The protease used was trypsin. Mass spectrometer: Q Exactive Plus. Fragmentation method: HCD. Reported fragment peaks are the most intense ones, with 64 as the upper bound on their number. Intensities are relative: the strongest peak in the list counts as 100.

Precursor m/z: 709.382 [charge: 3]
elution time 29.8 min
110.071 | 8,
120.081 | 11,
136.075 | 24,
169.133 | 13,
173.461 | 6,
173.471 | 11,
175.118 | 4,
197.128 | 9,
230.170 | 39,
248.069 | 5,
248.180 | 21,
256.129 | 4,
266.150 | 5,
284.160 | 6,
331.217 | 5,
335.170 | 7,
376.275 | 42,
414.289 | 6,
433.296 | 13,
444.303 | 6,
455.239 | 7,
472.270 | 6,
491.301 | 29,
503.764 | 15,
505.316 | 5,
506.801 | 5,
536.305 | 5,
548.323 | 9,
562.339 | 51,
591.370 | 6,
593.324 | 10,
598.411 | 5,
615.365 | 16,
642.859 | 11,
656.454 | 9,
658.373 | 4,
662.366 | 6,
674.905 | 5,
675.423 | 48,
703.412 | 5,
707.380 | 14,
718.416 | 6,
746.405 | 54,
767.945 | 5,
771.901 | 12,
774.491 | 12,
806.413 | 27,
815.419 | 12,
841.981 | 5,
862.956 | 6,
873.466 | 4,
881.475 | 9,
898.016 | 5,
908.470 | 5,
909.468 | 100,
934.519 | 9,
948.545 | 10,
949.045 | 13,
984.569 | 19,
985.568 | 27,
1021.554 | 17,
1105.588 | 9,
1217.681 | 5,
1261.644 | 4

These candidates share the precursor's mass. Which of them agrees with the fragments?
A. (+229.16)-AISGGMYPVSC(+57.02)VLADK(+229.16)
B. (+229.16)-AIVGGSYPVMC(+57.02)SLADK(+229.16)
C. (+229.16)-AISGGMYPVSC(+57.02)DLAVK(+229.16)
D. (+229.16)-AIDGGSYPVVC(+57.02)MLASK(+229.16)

A

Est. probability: 0.99
Fragment assignments:
- 136.075: Imm-Y
- 169.133: internal PV-CO
- 197.128: internal PV
- 230.170: whole tag
- 248.069: internal SC(+57.02)
- 266.150: internal PVS-H2O
- 284.160: internal PVS
- 376.275: y1
- 414.289: b2
- 491.301: y2
- 562.339: y3
- 615.365: b5
- 675.423: y4
- 746.405: b6
- 774.491: y5
- 881.475: a7
- 909.468: b7
- 934.519: y6
- 1021.554: y7
- 1105.588: b9
- 1217.681: y9